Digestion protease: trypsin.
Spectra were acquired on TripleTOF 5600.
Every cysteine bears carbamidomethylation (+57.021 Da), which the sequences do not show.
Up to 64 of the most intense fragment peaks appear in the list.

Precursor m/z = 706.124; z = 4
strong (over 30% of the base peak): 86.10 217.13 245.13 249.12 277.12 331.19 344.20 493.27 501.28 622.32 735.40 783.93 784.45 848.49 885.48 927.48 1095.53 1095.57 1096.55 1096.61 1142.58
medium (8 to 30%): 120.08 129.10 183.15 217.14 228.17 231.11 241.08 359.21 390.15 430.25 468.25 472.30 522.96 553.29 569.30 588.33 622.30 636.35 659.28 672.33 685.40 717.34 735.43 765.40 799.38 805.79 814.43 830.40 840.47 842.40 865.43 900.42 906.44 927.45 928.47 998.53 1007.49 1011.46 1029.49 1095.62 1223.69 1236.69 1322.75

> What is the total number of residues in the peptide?
The peptide is 25 residues long.

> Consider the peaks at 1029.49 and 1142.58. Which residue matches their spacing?
It works out to 113.09, which fits leucine or isoleucine (L/I) (residue mass 113.08).

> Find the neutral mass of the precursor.
2820.467 Da; that is (m/z − 1.00728) times 4.

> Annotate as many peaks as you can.
y3 +PSK at 331.19, y6 +EQE at 717.34, y8 +PI at 927.48, y9 +A at 998.53, y10 +P at 1095.57, y12 +VK at 1322.75, y13++ +F at 735.40, y14++ +P at 783.93, y14+++ at 522.96, y15++ +I at 840.47, b2 +EF at 277.12, b6 at 659.28, b8 +LQ at 900.42, b9 +E at 1029.49, b10 +L at 1142.58, b3-H2O at 390.15, b9-H2O at 1011.46, a2 at 249.12, int(PFV) at 344.20, int(PIEQ) at 468.25, int(PPGLQE) at 622.32, L/I immonium at 86.10, F immonium at 120.08

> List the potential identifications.
EFMPPGLQELIPFVKPAPIEQEPSK (confidence 0.99)